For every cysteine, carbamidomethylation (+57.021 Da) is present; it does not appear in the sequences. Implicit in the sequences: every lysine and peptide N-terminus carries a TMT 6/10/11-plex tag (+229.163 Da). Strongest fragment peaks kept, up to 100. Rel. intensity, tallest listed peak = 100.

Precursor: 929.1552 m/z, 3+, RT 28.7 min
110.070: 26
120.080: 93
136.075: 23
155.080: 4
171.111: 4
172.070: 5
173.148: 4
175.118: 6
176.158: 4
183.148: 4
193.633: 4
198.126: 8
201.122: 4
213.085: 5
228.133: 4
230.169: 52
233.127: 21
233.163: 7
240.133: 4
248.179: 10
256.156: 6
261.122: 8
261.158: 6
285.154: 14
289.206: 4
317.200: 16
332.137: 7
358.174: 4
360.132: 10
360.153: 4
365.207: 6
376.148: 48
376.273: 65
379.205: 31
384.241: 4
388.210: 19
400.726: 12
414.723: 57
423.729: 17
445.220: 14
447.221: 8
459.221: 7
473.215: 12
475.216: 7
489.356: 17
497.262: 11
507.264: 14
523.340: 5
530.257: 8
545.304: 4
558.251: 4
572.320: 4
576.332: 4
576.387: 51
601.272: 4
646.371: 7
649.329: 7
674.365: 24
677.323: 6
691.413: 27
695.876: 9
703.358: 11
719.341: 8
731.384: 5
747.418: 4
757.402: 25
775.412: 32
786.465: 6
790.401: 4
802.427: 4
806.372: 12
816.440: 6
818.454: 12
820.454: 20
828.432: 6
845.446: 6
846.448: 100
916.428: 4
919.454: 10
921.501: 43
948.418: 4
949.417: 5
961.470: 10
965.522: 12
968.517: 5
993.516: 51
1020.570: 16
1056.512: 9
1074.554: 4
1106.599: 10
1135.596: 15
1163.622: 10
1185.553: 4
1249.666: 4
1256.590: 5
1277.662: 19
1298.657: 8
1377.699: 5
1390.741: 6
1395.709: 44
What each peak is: 376.273 y1 | 489.356 y2 | 576.387 y3 | 691.413 y4 | 820.454 y5 | 921.501 y6 | 1020.570 y7 | 1135.596 y8 | 1298.657 y9 | 1395.709 y10 | 317.200 b1 | 674.365 b4 | 775.412 b5 | 846.448 b6 | 993.516 b7 | 1106.599 b8 | 1163.622 b9 | 1277.662 b10 | 1390.741 b11 | 1377.699 y10-H2O | 757.402 b5-H2O | 828.432 b6-H2O | 289.206 a1 | 646.371 a4 | 747.418 a5 | 818.454 a6 | 965.522 a7 | 1249.666 a10 | 171.111 int(LG) | 172.070 int(GN) | 201.122 int(VT) | 228.133 int(NL) | 233.127 int(PY-CO) | 233.163 int(FL-CO) | 261.122 int(PY) | 261.158 int(FL) | 285.154 int(LGN) | 358.174 int(PPY) | 376.148 int(PYD) | 459.221 int(PPYT) | 475.216 int(PYDV) | 530.257 int(PPYTA) | 677.323 int(PPYTAF) | 120.080 F immonium | 136.075 Y immonium | 230.169 tag ion
Sequence: SPPYTAFLGNLPYDVTEDSIK
Reliability: 0.99
PTMs: only the fixed ones
Explained intensity: 67%
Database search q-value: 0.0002
Precursor neutral mass: 2784.444 Da
Stretches of unproven order: P2-Y4

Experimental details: The digestion used trypsin. The method of fragmentation was HCD.